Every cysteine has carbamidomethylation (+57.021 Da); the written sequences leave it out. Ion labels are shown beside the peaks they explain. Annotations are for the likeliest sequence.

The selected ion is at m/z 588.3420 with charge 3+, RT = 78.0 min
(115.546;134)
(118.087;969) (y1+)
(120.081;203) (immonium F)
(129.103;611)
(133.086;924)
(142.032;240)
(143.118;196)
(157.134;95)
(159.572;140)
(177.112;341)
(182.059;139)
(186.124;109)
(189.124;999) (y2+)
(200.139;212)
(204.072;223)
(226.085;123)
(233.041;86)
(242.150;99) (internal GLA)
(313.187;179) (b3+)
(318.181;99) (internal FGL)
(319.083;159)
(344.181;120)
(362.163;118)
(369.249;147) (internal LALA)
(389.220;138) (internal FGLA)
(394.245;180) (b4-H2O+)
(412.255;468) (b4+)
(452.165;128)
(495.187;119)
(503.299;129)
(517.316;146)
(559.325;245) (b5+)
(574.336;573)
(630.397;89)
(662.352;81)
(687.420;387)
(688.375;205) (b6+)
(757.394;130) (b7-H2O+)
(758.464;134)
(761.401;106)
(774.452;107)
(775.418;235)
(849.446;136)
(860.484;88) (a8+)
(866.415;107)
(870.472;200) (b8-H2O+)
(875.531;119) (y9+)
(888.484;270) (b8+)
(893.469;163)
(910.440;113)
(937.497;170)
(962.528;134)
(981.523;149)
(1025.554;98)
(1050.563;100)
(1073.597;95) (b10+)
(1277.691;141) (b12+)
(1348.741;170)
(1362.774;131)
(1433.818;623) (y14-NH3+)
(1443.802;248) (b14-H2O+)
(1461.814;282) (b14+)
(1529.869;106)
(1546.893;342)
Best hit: [Acetyl]-AAKVFESIGKFGLALAV
How sure: near certain
Close rivals: none in contention
Chemical formula: C84H135N19O22
Theoretical neutral mass: 1762.0029 Da
Precursor error: +0.7 ppm
Intensity explained: 43%
Cleavages seen: 10 of 16
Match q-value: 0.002
From protein: Prohibitin 1 (PHB1, P35232)
Position in protein: 2-18
Precursor neutral mass: 1762.004 Da

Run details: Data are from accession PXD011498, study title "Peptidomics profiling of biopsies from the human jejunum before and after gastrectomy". Biological source: Homo sapiens. Experimental condition: material: jejunum biopsy tissue; extract: peptides, guanidine HCl homogenate, acetonitrile precipitation, HLB solid phase extraction, reduced and alkylated. Digestion enzyme: none used. Mass spectrometer used: Q Exactive.